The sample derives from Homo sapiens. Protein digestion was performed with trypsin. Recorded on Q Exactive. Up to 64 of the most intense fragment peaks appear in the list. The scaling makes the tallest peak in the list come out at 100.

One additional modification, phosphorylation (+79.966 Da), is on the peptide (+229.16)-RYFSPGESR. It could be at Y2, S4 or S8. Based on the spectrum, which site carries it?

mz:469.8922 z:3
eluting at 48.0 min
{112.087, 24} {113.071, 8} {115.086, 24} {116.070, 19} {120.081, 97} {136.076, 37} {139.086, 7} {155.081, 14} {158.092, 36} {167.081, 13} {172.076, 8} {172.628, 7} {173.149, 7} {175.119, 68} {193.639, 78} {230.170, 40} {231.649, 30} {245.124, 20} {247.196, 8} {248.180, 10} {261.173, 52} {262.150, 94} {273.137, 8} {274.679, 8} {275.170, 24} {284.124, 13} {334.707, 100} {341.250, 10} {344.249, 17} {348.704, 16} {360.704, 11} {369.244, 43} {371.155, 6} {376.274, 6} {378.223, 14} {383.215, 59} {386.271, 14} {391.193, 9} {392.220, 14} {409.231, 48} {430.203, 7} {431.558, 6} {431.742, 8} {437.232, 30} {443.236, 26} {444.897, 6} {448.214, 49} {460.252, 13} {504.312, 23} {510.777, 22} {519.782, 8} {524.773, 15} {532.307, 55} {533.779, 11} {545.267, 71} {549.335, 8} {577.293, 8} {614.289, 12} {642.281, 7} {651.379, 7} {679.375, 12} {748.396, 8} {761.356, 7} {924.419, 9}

The modification is located at S4, i.e. (+229.16)-RYFS(+79.97)PGESR. Take b2^2+ at 275.170, b3^2+ at 348.704 and b2 at 549.335: this evidence fits S4 and not Y2. Compatible with y2 at 262.150, y4 at 448.214 and y5 at 545.267: S4. Not compatible: S8.

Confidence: 0.99
Annotated peaks: 175.119 y1; 262.150 y2; 391.193 y3; 448.214 y4; 545.267 y5; 273.137 y5^2+; 386.271 b1; 193.639 b1^2+; 549.335 b2; 275.170 b2^2+; 348.704 b3^2+; 158.092 y1-17; 245.124 y2-17; 430.203 y4-18; 614.289 y6-98; 761.356 y7-98; 924.419 y8-98; 532.307 b2-17; 679.375 b3-17; 383.215 b4-98^2+; 431.742 b5-98^2+; 460.252 b6-98^2+; 524.773 b7-98^2+; 437.232 p-98^3+; 155.081 internal PG; 284.124 internal PGE; 371.155 internal PGES; 112.087 immonium R-17; 120.081 immonium F; 136.076 immonium Y; 230.170 cleaved tag